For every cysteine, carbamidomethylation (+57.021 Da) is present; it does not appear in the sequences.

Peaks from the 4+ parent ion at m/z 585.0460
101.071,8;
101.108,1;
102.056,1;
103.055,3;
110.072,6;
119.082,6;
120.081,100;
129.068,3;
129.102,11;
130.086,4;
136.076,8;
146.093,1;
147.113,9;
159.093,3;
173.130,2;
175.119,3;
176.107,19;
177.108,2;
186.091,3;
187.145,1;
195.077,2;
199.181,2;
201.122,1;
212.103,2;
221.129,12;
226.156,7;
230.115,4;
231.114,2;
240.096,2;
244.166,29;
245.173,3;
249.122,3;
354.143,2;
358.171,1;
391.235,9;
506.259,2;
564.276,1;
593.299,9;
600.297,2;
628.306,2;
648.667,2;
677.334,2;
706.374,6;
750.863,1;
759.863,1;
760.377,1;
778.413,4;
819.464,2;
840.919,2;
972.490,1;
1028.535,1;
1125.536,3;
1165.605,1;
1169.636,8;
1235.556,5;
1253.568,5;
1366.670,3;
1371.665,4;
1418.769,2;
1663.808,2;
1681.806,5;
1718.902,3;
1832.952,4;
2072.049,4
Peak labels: y1 (147.113), y2 (244.166), y3 (391.235), y4 (506.259), y5 (593.299), y6 (706.374), y7 (819.464), y12 (1418.769), y13 2+ (778.413), y14 (1718.902), y15 (1832.952), b2 (249.122), b12 2+ (759.863), y1-H2O (129.102), y1-NH3 (130.086), y2-H2O (226.156), y16-NH3 2+ (972.490), y17-NH3 (2072.049), b2-H2O (231.114), b12-H2O 2+ (750.863), a2 (221.129), internal TQ-H2O (212.103), internal TQ (230.115), internal TQQ (358.171), Imm-Q (101.071), Imm-K (101.108), Imm-H (110.072), Imm-F (120.081), Imm-Y (136.076)
Call: FTQQNYHDRLSQILSDFPK (confidence 99%)
Theoretical neutral mass: 2336.1549 Da
Share of listed intensity explained: 70%
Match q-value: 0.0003
Measured neutral mass: 2336.155 Da

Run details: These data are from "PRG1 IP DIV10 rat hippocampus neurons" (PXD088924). This one is from Rattus norvegicus. Digestion was done with trypsin. Note that the instrument was Q Exactive HF-X. Fragment m/z values are singly charged equivalents where a charge could be assigned, and as recorded otherwise.